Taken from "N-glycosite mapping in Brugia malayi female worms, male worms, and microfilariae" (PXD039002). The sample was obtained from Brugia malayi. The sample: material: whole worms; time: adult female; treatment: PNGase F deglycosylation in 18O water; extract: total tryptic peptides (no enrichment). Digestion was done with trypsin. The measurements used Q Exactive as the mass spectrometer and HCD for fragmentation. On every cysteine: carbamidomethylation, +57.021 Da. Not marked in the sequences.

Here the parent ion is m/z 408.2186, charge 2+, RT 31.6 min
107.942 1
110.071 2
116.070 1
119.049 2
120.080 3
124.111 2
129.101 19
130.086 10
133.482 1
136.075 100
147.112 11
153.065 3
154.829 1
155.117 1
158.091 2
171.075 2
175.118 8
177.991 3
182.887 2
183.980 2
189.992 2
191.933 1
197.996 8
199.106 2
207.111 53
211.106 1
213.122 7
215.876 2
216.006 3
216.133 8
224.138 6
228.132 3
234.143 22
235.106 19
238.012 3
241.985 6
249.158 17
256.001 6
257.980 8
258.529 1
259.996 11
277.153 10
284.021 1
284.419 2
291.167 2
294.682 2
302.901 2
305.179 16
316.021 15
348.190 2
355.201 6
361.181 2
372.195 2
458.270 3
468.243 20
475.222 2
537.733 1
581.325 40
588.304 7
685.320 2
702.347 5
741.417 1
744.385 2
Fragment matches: 129.101 = y1-H2O; 130.086 = y1-NH3; 136.075 = imm Y; 147.112 = y1; 207.111 = a2; 216.133 = y2-H2O; 234.143 = y2; 235.106 = b2; 249.158 = internal YI-CO; 277.153 = internal YI; 291.167 = y5++; 305.179 = y3; 348.190 = b3; 468.243 = y4; 581.325 = y5; 744.385 = y6
First choice: AYIYASK
Estimated confidence: 0.99
Runners-up: -
Mods: none
Formula: C39H58N8O11
Precursor mass error: +0.2 ppm
Matched intensity: 69%
Backbone bonds with an ion: 6 of 6
Protein match: Vitellogenin domain-containing protein (Bm14109, A0A4E9FEZ1)
Precursor neutral mass: 814.423 Da
Order not fixed by the main ion series: none